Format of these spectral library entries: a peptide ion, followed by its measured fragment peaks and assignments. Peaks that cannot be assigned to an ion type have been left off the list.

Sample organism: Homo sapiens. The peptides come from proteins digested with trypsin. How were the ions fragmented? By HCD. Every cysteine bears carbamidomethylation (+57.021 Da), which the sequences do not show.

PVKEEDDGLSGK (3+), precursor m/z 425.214
102.055 = 30 "immonium E", 129.102 = 100 "y1-H2O"
130.086 = 25 "y1-NH3", 147.113 = 44 "y1"
169.133 = 36 "a2", 197.129 = 9 "b2"
204.135 = 30 "y2", 291.165 = 47 "y3"
404.250 = 9 "y4", 461.272 = 38 "y5"
530.745 = 10 "y10-NH3++", 539.256 = 37 "y10++"
576.298 = 23 "y6", 588.791 = 25 "y11++"
949.402 = 21 "y9"
Probability correct: 0.99

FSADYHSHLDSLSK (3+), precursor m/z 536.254
110.071 = 7 "immonium H", 120.081 = 100 "immonium F"
129.102 = 9 "y1-H2O", 130.086 = 5 "y1-NH3"
136.075 = 6 "immonium Y", 147.112 = 9 "y1"
207.113 = 28 "a2", 217.097 = 6 "b2-H2O"
234.144 = 18 "y2", 235.107 = 12 "b2"
274.103 = 6 "int(SAD)", 434.260 = 13 "y4"
512.263 = 9 "y9++", 549.288 = 4 "y5"
584.791 = 5 "y10-H2O++", 593.797 = 11 "y10++"
651.309 = 9 "y11++", 662.369 = 7 "y6"
686.827 = 24 "y12++", 721.335 = 9 "y13-H2O++"
730.343 = 32 "y13++", 799.433 = 9 "y7"
886.460 = 17 "y8", 1023.522 = 6 "y9"
Probability correct: 0.99

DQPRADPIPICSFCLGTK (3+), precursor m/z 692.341
147.112 = 10 "y1", 183.149 = 31 "int(PI-CO)"
201.124 = 7 "y4-NH3++", 211.145 = 13 "int(PI)"
390.685 = 10 "b7++", 578.295 = 7 "y5"
591.785 = 100 "y10++", 683.310 = 39 "b6"
725.370 = 8 "y6", 780.362 = 36 "b7"
812.404 = 7 "y7", 865.448 = 27 "a8"
893.449 = 91 "b8", 972.424 = 59 "y8"
1085.510 = 10 "y9", 1182.564 = 56 "y10"
Probability correct: 0.99